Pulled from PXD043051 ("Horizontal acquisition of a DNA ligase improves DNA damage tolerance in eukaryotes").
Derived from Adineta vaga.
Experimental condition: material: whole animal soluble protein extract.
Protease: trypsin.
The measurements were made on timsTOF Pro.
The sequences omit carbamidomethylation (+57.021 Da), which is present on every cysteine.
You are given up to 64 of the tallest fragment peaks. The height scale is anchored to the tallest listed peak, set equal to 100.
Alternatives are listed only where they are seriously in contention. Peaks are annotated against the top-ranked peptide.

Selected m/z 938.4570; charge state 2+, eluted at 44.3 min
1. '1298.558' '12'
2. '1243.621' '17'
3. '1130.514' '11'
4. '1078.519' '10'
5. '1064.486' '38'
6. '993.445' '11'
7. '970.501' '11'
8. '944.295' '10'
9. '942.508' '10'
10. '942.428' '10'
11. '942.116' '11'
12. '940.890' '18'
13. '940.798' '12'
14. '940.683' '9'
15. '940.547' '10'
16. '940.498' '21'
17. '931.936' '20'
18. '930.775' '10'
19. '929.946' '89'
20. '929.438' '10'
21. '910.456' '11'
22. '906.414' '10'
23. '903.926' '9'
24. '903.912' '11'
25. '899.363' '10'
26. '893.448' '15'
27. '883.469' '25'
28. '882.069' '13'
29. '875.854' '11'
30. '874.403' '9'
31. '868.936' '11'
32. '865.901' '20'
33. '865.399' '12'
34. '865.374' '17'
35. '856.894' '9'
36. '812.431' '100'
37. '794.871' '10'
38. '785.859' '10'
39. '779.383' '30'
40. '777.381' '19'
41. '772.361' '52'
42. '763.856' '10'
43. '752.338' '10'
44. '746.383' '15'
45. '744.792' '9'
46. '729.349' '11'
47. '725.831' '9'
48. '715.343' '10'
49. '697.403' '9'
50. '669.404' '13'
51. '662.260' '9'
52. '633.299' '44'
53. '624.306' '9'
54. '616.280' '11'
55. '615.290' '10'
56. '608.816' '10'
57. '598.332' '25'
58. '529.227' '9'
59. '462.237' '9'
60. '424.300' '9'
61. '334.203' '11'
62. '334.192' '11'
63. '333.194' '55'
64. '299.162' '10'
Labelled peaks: 333.19 y2 +WK, 462.24 y3 +E, 633.30 y5 +GN, 746.38 y6 +L, 906.41 y7 +C, 993.45 y8 +S, 1064.49 y9 +A, 598.33 b5, 697.40 b6 +V, 812.43 b7 +D, 883.47 b8 +A, 970.50 b9 +S, 1130.51 b10 +C, 1243.62 b11 +L, 772.36 b14(2+) +GNE, 865.40 b15(2+) +W, 615.29 y5-H2O, 616.28 y5-NH3, 729.35 y6-NH3, 794.87 y14-H2O(2+), 763.86 b14-NH3(2+), 856.89 b15-NH3(2+), 669.40 a6, 942.51 a9, 929.44 parent-H2O(2+), 929.95 parent-NH3(2+), 865.90 b15(2+) M+1
Leading candidate: RIAQEVDASCLGNEWK (prob. 99%)
Chemical formula: C79H126N24O27S
Explained intensity: 59%
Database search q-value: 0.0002
Observed mass: 1874.899 Da
Order not shown by the fragments: R1-E5, G12-N13